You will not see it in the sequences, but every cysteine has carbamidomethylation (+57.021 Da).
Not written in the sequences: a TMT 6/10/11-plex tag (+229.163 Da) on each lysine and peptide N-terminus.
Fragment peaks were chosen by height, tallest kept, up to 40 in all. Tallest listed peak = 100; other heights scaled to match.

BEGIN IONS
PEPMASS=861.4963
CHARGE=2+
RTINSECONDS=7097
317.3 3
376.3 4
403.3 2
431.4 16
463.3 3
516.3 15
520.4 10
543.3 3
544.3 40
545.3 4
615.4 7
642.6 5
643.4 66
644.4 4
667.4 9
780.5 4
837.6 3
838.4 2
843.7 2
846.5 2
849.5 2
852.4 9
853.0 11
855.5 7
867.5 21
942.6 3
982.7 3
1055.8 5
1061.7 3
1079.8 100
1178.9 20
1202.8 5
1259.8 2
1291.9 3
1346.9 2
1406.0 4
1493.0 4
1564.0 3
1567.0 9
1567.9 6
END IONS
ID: SNIVPDSLFGSK
Chance of being right: 0.99
Other candidates: none
PTMs: only the fixed ones; Chemical formula: C72[13C]8H130N16[15N]2O23; Error: +0.9 ppm; Matched intensity: 89%; Bond coverage: 11 of 11; From protein: Narbonolide/10-deoxymethynolide synthase PikA1 (PAPYR_8948, A0ABQ8U9J5); Protein positions: 11758-11769; Observed mass: 1720.978 Da
Annotation: {"b1": 317.3, "y1": 376.3, "a2": 403.3, "b2": 431.4, "y2": 463.3, "a3": 516.3, "y3": 520.4, "b3": 544.3, "b3 13C": 545.3, "a4": 615.4, "b4": 643.4, "b4 13C": 644.4, "y4": 667.4, "y5": 780.5, "b6-H2O": 837.6, "y6-H2O": 849.5, "parent-H2O++": 852.4, "b6": 855.5, "y6": 867.5, "b7": 942.6, "y7": 982.7, "b8": 1055.8, "y8-H2O": 1061.7, "y8": 1079.8, "y9": 1178.9, "b9": 1202.8, "b10": 1259.8, "y10": 1291.9, "b11": 1346.9, "y11": 1406.0}

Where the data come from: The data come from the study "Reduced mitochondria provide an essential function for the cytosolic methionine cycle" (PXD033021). Sample: Paratrimastix pyriformis. Experimental condition: material: cells; tmt channels: differential centrifugation subcellular fractions (LOPIT). The protein sample was treated with trypsin for digestion. The peptide ions were fragmented by CID; the mass spectrometer was Orbitrap Fusion. The fragment scans are low resolution (about ±0.5 m/z).